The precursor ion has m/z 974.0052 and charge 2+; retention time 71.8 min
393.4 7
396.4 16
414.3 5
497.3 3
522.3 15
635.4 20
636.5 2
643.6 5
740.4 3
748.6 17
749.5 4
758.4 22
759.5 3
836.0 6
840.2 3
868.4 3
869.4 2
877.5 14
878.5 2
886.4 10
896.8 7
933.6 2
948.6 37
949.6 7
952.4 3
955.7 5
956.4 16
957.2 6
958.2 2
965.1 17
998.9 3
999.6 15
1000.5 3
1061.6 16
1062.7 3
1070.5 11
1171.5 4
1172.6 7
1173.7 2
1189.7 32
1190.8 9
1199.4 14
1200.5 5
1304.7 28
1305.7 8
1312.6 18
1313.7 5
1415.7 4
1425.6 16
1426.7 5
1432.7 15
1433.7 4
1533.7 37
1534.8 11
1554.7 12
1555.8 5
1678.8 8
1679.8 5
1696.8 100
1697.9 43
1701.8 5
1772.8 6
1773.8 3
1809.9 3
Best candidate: HIYTQDQIAEIIEFAR (99%)
Formula: C88H135N23O27; Monoisotopic mass: 1945.9898 Da; Precursor error: +3.1 ppm; Share of listed intensity explained: 88%; Backbone bonds with an ion: 15 of 15; Neutral mass: 1945.996 Da; Stretches of unproven order: none
Fragment assignments: 393.4 -> y3, 522.3 -> y4, 635.4 -> y5, 748.6 -> y6, 877.5 -> y7, 948.6 -> y8, 1061.6 -> y9, 1189.7 -> y10, 1304.7 -> y11, 1432.7 -> y12, 1533.7 -> y13, 1696.8 -> y14, 1809.9 -> y15, 414.3 -> b3, 758.4 -> b6, 886.4 -> b7, 999.6 -> b8, 1070.5 -> b9, 1199.4 -> b10, 1312.6 -> b11, 1425.6 -> b12, 1554.7 -> b13, 1701.8 -> b14, 1772.8 -> b15, 1172.6 -> y10-NH3, 1415.7 -> y12-NH3, 1678.8 -> y14-H2O, 497.3 -> b4-H2O, 740.4 -> b6-H2O, 868.4 -> b7-H2O, 965.1 -> precursor-H2O 2+, 636.5 -> y5 isotope, 749.5 -> y6 isotope, 759.5 -> b6 isotope, 878.5 -> y7 isotope, 949.6 -> y8 isotope, 1000.5 -> b8 isotope, 1062.7 -> y9 isotope, 1173.7 -> y10-NH3 isotope, 1190.8 -> y10 isotope, 1200.5 -> b10 isotope, 1305.7 -> y11 isotope, 1313.7 -> b11 isotope, 1426.7 -> b12 isotope, 1433.7 -> y12 isotope, 1534.8 -> y13 isotope, 1555.8 -> b13 isotope, 1697.9 -> y14 isotope, 1773.8 -> b15 isotope

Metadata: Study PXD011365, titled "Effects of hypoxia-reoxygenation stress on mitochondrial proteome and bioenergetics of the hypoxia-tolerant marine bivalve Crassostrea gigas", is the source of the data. The analysed material came from Magallana gigas. Experimental condition: material: gill mitochondria. The sample was digested using trypsin. Fragmented using CID. Low-resolution MS/MS; allow 0.5 m/z on fragment masses.